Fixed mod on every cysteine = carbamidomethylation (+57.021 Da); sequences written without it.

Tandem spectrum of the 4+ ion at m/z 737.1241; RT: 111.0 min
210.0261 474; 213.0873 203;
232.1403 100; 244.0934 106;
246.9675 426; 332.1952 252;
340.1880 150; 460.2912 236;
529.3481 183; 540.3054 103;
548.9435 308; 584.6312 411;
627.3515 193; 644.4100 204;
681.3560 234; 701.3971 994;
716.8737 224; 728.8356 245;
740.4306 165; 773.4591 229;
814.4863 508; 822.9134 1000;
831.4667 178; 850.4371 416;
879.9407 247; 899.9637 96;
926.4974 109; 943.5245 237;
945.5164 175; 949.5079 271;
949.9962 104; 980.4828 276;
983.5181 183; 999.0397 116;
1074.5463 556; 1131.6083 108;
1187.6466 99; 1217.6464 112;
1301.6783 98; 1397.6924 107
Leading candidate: KYPEITVNELNPDAGSSDEIEAIKANK (fairly high, 90%)
Modifications: none | Chemical formula: C127H205N33O47 | Error: +0.2 ppm | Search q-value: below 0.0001 | Residues the ladder does not order: K1-V7, P12-D13, G15-S16, S17-I20, A22-I23, A25-K27
Matched peaks:
210.0261 474 = ?; 213.0873 203 = ?;
232.1403 100 = ?; 244.0934 106 = DAG internal;
246.9675 426 = ?; 332.1952 252 = y(3);
340.1880 150 = PEI internal; 460.2912 236 = y(4);
529.3481 183 = ?; 540.3054 103 = PEITV internal;
548.9435 308 = y(16)+++; 584.6312 411 = ?;
627.3515 193 = ?; 644.4100 204 = y(6);
681.3560 234 = y(13)++; 701.3971 994 = ?;
716.8737 224 = y(14)++; 728.8356 245 = ?;
740.4306 165 = ?; 773.4591 229 = y(7);
814.4863 508 = ?; 822.9134 1000 = y(16)++;
831.4667 178 = b(7); 850.4371 416 = ?;
879.9407 247 = y(17)++; 899.9637 96 = ?;
926.4974 109 = ?; 943.5245 237 = ?;
945.5164 175 = b(8); 949.5079 271 = ?;
949.9962 104 = ?; 980.4828 276 = ?;
983.5181 183 = ?; 999.0397 116 = ?;
1074.5463 556 = b(9); 1131.6083 108 = ?;
1187.6466 99 = b(10); 1217.6464 112 = y(11);
1301.6783 98 = b(11); 1397.6924 107 = ?
Another precursor seems to contribute: VNKGDIIADGPSTELGDLALGR, charge 3, m/z 737.73; its peaks: y(2) 232.1403, y(5) 529.3481, b(6) 627.3515, y(7) 701.3971, b(7) 740.4306, y(8) 814.4863, b(9) 926.4974, y(9) 943.5245, b(10) 983.5181, y(11) 1131.6083, b(14) 1397.6924

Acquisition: Digestion enzyme: trypsin. The spectra were recorded on Q Exactive.